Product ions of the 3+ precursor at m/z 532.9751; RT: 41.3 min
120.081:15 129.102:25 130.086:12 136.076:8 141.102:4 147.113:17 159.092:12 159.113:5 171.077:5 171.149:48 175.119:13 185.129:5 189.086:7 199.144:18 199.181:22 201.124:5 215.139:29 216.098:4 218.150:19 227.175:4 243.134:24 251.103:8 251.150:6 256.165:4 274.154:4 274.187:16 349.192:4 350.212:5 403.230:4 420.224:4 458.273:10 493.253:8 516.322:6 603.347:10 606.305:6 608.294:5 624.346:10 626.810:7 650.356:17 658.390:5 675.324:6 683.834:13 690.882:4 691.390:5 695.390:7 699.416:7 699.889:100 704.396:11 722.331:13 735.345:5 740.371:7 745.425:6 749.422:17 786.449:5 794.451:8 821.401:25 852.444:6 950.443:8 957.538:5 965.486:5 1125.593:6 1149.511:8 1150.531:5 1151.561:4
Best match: VVVGREPGVTSIEVR (confident)
Molecular formula: C69H121N21O22
Calculated mass: 1595.8995 Da
Precursor mass error: +2.5 ppm
Matched intensity: 38%
Species: Homo sapiens
Order not fixed by the main ion series: G4-E6, P7-G8, S11-I12
Peak annotations: a2 (171.15); y1 (175.12); b2 (199.14); internal-VVG (256.17); y2 (274.19); y3 (403.23); y5 (603.35); y12++ (650.36); y13-H2O++ (690.88); y13++ (699.89); y6 (704.40); y14++ (749.42); b8 (794.45); y9 (957.54)

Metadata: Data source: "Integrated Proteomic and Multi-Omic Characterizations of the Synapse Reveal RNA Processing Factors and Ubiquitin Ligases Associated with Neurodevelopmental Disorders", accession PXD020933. Organisms in this study: Homo sapiens and Mus musculus. Sample conditions: strain: hiPSC-derived induced neurons; material: induced neurons; time: 3 weeks; extract: postsynaptic density fraction. Digestion of the proteins employed trypsin. Setup: Q Exactive, HCD.